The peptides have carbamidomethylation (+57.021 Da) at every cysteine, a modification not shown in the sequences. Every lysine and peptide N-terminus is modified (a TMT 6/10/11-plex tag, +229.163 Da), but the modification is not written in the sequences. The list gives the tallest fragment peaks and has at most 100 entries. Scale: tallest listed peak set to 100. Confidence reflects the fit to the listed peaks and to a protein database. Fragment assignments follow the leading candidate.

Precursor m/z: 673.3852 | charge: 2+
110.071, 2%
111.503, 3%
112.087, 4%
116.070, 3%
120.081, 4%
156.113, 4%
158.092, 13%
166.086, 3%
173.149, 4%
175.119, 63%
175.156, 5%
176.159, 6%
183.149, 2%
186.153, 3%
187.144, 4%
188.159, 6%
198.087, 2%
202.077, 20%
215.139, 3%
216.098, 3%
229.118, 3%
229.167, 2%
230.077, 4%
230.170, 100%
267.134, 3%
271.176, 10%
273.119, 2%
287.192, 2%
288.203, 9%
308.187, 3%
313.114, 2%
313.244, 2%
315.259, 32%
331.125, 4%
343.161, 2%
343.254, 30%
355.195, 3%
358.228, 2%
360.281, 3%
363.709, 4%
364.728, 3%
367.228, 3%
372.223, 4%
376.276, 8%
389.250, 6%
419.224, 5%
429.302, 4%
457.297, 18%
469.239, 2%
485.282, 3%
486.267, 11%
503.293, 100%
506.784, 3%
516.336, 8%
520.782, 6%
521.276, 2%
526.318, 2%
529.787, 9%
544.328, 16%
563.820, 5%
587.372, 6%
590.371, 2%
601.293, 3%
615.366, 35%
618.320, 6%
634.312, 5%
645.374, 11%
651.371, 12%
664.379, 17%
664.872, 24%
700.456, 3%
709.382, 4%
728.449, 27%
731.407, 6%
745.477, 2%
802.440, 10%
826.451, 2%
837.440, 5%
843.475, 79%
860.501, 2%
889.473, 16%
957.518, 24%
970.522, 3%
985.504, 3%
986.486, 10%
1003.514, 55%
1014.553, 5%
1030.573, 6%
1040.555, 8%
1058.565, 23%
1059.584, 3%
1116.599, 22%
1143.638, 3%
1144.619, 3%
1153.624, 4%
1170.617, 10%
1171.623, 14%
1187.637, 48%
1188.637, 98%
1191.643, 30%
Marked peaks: 175.119 -> y1 +R, 288.203 -> y2 +L, 389.250 -> y3 +T, 503.293 -> y4 +N, 618.320 -> y5 +D, 731.407 -> y6 +L, 802.440 -> y7 +A, 889.473 -> y8 +S, 1003.514 -> y9 +N, 343.254 -> b1 +I, 457.297 -> b2 +N, 544.328 -> b3 +S, 615.366 -> b4 +A, 728.449 -> b5 +L, 843.475 -> b6 +D, 957.518 -> b7 +N, 1058.565 -> b8 +T, 158.092 -> y1-NH3, 271.176 -> y2-NH3, 372.223 -> y3-NH3, 485.282 -> y4-H2O, 486.267 -> y4-NH3, 601.293 -> y5-NH3, 985.504 -> y9-H2O, 986.486 -> y9-NH3, 526.318 -> b3-H2O, 826.451 -> b6-NH3, 1040.555 -> b8-H2O, 315.259 -> a1, 429.302 -> a2, 516.336 -> a3, 587.372 -> a4, 700.456 -> a5, 1030.573 -> a8, 664.379 -> prec-H2O++, 664.872 -> prec-NH3++, 187.144 -> int. TL-CO, 198.087 -> int. NT-H2O, 215.139 -> int. TL, 216.098 -> int. NT, 229.118 -> int. LD, 230.077 -> int. DN, 273.119 -> int. NSA, 313.114 -> int. DNT-H2O, 331.125 -> int. DNT, 343.161 -> int. LDN, 112.087 -> R-NH3 immonium, 230.170 -> intact tag
First choice: INSALDNTLR (very strong)
Modified residues: only the fixed ones; Molecular formula: C54[13C]4H101N16[15N]O19; Mass error: -0.4 ppm; Cleavages seen: 9 of 9; Measured neutral mass: 1344.756 Da; Residues the ladder does not order: none

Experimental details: This one is from Chryseobacterium sp. P567. Sample details: strain: WX1; material: cells; time: 24 h; medium: doxycycline degradation medium. Cleavage enzyme: trypsin. MS2 spectra: HCD, acquired on Orbitrap Exploris 480.